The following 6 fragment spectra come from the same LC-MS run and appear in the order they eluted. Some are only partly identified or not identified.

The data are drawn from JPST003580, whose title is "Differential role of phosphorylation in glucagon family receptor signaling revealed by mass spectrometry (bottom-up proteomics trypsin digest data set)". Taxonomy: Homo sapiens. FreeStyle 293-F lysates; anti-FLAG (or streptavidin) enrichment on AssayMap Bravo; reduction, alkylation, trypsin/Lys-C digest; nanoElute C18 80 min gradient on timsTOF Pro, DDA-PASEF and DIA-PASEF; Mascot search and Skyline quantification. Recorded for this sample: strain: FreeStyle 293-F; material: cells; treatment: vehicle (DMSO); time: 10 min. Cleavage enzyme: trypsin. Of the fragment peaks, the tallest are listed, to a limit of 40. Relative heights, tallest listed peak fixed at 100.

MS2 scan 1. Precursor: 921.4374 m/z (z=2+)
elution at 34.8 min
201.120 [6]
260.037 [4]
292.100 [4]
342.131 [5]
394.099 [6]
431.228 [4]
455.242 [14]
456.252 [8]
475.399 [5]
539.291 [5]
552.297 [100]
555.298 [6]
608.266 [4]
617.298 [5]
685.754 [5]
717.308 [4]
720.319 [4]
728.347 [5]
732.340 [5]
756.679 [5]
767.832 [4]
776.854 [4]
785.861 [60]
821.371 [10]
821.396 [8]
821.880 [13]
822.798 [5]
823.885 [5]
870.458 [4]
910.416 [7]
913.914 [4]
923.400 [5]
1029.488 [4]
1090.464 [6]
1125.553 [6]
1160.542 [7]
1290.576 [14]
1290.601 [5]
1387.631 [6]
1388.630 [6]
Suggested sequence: TVAPSTC(cam)SKPTC(cam)PPPEL [90%]
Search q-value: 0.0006 | Observed mass: 1840.860 Da | Specificity: one end was not made by the enzyme
Peak annotations:
ion	m/z
b2	201.120
y4	455.242
b5	456.252
b6-18	539.291
y5	552.297
b7	717.308
y13-18(2+)	728.347
y14-18(2+)	776.854
y14(2+)	785.861
y15(2+)	821.396
y8	910.416
b10	1029.488
y10	1125.553
b12	1290.576
b13	1387.631
b13 13C	1388.630

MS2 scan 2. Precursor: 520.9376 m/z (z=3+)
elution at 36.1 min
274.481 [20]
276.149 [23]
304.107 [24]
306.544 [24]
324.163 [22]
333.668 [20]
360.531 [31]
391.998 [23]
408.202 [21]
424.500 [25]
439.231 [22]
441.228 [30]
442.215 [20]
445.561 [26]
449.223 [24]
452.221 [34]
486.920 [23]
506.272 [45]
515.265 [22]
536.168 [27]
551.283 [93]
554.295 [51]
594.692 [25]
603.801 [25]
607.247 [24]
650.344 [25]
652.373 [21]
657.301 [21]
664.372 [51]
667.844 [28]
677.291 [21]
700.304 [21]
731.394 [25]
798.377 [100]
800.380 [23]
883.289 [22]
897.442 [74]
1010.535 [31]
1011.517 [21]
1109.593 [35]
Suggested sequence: (cam)-GISHVIVDEIHER [50%]; GISH(cam)VIVDEIHER [20%]
Observed mass: 1559.791 Da
Peak annotations (first sequence):
ion	m/z
b5(2+)	276.149
int(SHV)	324.163
y5-17(2+)	333.668
y3	441.228
y7(2+)	449.223
b4	452.221
p-17(3+)	515.265
b5	551.283
y4	554.295
b6	664.372
y6	798.377
y7	897.442
y8	1010.535
y9	1109.593

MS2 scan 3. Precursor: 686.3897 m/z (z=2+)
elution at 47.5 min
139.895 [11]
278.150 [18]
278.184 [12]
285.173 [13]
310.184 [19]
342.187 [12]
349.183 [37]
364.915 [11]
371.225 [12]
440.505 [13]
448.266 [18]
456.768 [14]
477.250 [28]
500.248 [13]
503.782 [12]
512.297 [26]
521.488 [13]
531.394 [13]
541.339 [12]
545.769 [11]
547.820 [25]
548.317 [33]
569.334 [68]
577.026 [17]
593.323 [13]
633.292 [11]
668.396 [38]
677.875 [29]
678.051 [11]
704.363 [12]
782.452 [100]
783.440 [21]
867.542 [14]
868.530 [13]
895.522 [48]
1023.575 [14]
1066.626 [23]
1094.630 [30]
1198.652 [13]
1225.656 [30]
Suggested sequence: (cam)-LRLEVNLQAMK [70%]
Observed mass: 1370.765 Da
Peak annotations:
ion	m/z
y2	278.150
b2-17	310.184
y3	349.183
b7(2+)	448.266
y4	477.250
b8-17(2+)	503.782
b8(2+)	512.297
a4	541.339
b9(2+)	547.820
b9(2+) 13C	548.317
b4	569.334
b5	668.396
p-17(2+)	677.875
y6	704.363
b6	782.452
b7	895.522
b8	1023.575
a9	1066.626
b9	1094.630
b10	1225.656

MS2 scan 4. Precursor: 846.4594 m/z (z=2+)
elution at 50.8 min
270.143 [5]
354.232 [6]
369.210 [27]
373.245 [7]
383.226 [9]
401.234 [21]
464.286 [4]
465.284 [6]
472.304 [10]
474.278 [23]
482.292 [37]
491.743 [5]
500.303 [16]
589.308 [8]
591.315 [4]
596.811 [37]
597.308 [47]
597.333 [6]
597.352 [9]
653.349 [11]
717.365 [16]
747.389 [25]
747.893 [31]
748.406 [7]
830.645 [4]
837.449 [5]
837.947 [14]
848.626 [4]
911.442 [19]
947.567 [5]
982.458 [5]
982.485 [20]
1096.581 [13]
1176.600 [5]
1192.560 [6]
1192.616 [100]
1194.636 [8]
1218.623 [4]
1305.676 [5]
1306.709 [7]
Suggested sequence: not identified
Observed mass: 1690.904 Da

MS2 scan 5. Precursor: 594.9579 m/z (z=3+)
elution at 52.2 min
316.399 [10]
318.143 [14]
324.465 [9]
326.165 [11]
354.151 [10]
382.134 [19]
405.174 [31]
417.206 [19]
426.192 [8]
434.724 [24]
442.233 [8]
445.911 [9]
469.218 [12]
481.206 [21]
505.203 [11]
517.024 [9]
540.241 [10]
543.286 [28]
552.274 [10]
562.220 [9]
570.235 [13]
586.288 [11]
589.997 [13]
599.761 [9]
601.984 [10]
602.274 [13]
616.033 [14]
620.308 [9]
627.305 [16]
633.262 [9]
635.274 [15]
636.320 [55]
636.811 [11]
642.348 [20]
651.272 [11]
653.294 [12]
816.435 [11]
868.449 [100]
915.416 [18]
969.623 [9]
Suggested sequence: TFSVW(diox)YVPEVTGTHK [40%]
Observed mass: 1781.852 Da
Peak annotations:
ion	m/z
b3-18	318.143
int(SVW(diox))	405.174
b4-18	417.206
y8(2+)	434.724
y4	442.233
int(VW(diox)Y)	481.206
y5	543.286
b5-18	635.274
y6	642.348
b5	653.294
y8	868.449
b7	915.416

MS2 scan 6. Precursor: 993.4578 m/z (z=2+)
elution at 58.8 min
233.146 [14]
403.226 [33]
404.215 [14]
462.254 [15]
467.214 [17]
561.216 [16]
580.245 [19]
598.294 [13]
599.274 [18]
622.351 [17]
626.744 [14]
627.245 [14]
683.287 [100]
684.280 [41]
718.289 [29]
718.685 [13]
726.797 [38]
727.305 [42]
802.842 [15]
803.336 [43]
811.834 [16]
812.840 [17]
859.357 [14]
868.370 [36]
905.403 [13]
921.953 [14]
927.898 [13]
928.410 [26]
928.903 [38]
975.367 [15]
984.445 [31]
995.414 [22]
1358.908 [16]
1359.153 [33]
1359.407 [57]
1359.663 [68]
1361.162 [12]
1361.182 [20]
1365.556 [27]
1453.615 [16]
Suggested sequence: TPQNSADC(cam)TYNLSSTLTL [60%]
Observed mass: 1984.901 Da
Peak annotations:
ion	m/z
y2	233.146
b6	599.274
b9	975.367
p-18(2+)	984.445
b12	1365.556